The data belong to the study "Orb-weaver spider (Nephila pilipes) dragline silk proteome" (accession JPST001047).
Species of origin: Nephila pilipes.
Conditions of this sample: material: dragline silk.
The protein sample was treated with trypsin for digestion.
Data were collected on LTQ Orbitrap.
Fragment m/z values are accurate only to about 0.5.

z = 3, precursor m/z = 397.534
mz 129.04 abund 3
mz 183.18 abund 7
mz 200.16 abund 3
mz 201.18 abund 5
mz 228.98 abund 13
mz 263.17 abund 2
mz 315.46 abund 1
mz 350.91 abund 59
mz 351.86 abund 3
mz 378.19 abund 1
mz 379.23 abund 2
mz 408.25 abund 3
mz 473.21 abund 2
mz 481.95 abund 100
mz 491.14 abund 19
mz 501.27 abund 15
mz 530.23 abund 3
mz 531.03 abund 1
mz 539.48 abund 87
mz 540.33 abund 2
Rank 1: LDFDAKPC(cam)PK
ID confidence: confident
Elemental formula: C53H83N13O16S; Share of listed intensity explained: 93%; Bonds covered: 5 of 9; Protein match: Spider venom protein (NPIL_327901, A0A8X6UKS0); Species: Nephila pilipes; Observed mass: 1189.580 Da
Ion assignments: y1-H2O = 129.04, a2 = 201.18, b2 = 228.98, y6 2+ = 350.91, y7 2+ = 408.25, y8 2+ = 481.95, b4 = 491.14, y4 = 501.27, y9-H2O 2+ = 530.23, y9 2+ = 539.48